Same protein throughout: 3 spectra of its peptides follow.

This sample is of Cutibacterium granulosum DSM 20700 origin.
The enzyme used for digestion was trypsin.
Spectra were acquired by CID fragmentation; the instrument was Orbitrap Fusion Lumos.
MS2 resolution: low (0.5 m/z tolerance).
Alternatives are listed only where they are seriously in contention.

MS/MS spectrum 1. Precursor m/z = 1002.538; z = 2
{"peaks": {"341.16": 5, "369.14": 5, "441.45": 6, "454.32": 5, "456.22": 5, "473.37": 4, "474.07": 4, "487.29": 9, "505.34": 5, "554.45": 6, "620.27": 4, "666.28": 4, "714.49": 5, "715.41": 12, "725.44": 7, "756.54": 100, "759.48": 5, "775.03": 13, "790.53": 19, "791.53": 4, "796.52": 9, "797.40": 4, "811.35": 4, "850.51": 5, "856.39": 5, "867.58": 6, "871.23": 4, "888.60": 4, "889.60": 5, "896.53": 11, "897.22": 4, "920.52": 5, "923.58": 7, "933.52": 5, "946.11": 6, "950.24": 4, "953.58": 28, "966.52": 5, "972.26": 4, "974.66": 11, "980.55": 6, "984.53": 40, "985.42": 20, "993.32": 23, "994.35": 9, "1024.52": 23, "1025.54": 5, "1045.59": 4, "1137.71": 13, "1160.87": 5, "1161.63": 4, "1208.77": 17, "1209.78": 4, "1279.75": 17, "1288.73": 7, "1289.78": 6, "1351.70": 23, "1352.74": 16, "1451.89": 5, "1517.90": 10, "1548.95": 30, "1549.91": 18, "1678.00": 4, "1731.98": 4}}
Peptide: IVNEPTAAALAYGLDKTEK (prob. 99%)
Peaks accounted for: b4 at 456.22 | y4-H2O at 487.29 | y4 at 505.34 | y5 at 620.27 | y6-H2O at 715.41 | b7 at 725.44 | y15++ at 775.03 | y7 at 790.53 | y7 13C at 791.53 | b8 at 796.52 | b8 13C at 797.40 | b9-NH3 at 850.51 | b9 at 867.58 | y17++ at 896.53 | y18++ at 946.11 | y8 at 953.58 | b10 at 980.55 | parent-H2O++ at 993.32 | y9 at 1024.52 | y9 13C at 1025.54 | y10 at 1137.71 | y11 at 1208.77 | y11 13C at 1209.78 | y12 at 1279.75 | y14 at 1451.89 | y15 at 1548.95 | y15 13C at 1549.91 | y16 at 1678.00

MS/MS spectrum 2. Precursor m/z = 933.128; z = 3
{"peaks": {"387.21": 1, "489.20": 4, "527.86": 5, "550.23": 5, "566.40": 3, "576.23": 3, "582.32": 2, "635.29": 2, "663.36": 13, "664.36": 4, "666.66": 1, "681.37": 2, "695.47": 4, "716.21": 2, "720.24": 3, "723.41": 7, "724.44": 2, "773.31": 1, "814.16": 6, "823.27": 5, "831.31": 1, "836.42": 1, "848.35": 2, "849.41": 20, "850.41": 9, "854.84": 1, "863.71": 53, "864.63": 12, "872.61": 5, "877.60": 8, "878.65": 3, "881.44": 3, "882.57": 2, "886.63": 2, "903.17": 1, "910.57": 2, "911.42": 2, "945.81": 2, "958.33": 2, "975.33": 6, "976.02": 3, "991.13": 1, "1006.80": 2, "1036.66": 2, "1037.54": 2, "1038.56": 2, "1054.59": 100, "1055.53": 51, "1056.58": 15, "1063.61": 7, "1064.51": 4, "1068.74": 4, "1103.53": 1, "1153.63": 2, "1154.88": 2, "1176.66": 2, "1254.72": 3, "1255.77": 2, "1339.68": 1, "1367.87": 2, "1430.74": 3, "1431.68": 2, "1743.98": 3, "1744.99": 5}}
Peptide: DAEAYLGEPVTNAVITVPAYFSDAQR (prob. 99%)
Peaks accounted for: b4 at 387.21 | y4 at 489.20 | y9++ at 527.86 | b5 at 550.23 | y5 at 576.23 | b6 at 663.36 | b6 13C at 664.36 | b7 at 720.24 | y6 at 723.41 | y6 13C at 724.44 | b16-H2O++ at 814.16 | b8 at 849.41 | b8 13C at 850.41 | b17-H2O++ at 863.71 | b17++ at 872.61 | y18++ at 975.33 | y9 at 1054.59 | y9 13C at 1055.53 | y10 at 1153.63 | y11 at 1254.72 | y11 13C at 1255.77 | b14 at 1430.74 | b14 13C at 1431.68 | b17 at 1743.98

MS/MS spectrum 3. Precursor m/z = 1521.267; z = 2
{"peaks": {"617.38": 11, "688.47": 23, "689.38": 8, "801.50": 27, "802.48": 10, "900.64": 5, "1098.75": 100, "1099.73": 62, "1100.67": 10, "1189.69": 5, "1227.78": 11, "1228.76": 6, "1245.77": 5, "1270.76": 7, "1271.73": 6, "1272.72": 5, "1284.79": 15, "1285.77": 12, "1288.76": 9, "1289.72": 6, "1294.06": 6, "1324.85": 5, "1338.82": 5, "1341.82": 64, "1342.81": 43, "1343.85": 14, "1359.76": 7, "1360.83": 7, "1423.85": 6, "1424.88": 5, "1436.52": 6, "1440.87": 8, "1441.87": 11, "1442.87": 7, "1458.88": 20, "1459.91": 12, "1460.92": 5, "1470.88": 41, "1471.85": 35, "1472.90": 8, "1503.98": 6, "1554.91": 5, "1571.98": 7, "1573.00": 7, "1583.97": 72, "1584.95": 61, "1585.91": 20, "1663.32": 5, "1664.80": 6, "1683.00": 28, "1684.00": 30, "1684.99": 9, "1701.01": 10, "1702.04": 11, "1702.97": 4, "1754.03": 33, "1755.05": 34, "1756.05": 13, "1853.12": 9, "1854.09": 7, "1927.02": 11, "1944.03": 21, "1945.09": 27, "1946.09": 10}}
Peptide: AVGIDLGTTNSC(cam)VAVLEGGEPTVIANAEGAR (prob. 99%)
Peaks accounted for: y6 at 617.38 | y7 at 688.47 | y7 13C at 689.38 | y8 at 801.50 | y8 13C at 802.48 | y9 at 900.64 | y11 at 1098.75 | y11 13C at 1099.73 | b12 at 1189.69 | y12 at 1227.78 | y12 13C at 1228.76 | b13-H2O at 1270.76 | y13 at 1284.79 | y13 13C at 1285.77 | b13 at 1288.76 | b13 13C at 1289.72 | y26++ at 1294.06 | y14-NH3 at 1324.85 | y14 at 1341.82 | y14 13C at 1342.81 | b14 at 1359.76 | b14 13C at 1360.83 | y29++ at 1436.52 | b15-H2O at 1440.87 | b15-NH3 at 1441.87 | b15-NH3 13C at 1442.87 | b15 at 1458.88 | b15 13C at 1459.91 | y15 at 1470.88 | y15 13C at 1471.85 | b16-NH3 at 1554.91 | b16 at 1571.98 | b16 13C at 1573.00 | y16 at 1583.97 | y16 13C at 1584.95 | y17 at 1683.00 | b17 at 1701.01 | b17 13C at 1702.04 | y18 at 1754.03 | y18 13C at 1755.05 | y19 at 1853.12 | y19 13C at 1854.09 | b20-NH3 at 1927.02 | b20 at 1944.03 | b20 13C at 1945.09

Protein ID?
Chaperone protein DnaK (dnaK, U1FCX6).

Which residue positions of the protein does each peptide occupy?
AVGIDLGTTNSCVAVLEGGEPTVIANAEGAR (4-34), DAEAYLGEPVTNAVITVPAYFSDAQR (102-127), IVNEPTAAALAYGLDKTEK (144-162).

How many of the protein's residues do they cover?
12%, that is 76 of 615 residues.